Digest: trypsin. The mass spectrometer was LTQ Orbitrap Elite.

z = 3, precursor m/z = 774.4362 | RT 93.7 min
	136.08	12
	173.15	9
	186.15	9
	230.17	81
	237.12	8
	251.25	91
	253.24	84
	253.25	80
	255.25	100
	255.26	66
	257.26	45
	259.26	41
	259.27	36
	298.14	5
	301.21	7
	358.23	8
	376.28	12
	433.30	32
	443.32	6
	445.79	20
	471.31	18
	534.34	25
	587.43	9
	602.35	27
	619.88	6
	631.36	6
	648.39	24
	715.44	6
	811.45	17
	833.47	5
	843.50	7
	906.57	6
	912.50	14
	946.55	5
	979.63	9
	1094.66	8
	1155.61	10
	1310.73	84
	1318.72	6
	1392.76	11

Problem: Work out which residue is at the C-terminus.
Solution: It is lysine (K).

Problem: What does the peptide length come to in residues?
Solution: It contains 15 residues.

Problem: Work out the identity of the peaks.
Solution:
| m/z | ion |
|---|---|
| 136.08 | immonium Y |
| 230.17 | whole tag |
| 376.28 | y1 |
| 433.30 | y2 |
| 534.34 | y3 |
| 587.43 | b1 |
| 631.36 | y4-NH3 |
| 648.39 | y4 |
| 811.45 | y5 |
| 906.57 | b4 |
| 912.50 | y6 |
| 1094.66 | b6 |
| 1310.73 | b8 |

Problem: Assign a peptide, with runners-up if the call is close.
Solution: [TMT6plex]-K[TMT6plex]AFTTSTDVTYNTGK[TMT6plex] [high, 99%]

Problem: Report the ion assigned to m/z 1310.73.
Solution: The ion b8 accounts for m/z 1310.73: the first 8 residues (KAFTTSTD), charge 1+.

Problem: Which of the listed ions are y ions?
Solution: y1, y2, y3, y4, y5 and y6.

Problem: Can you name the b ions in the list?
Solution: b1, b4, b6 and b8.

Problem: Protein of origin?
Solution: Vitellinogen open beta-sheet domain-containing protein (MGAL_10B011716, A0A8B6HL13), residues 2159 to 2173 (not unique: other genes encoding it, 2).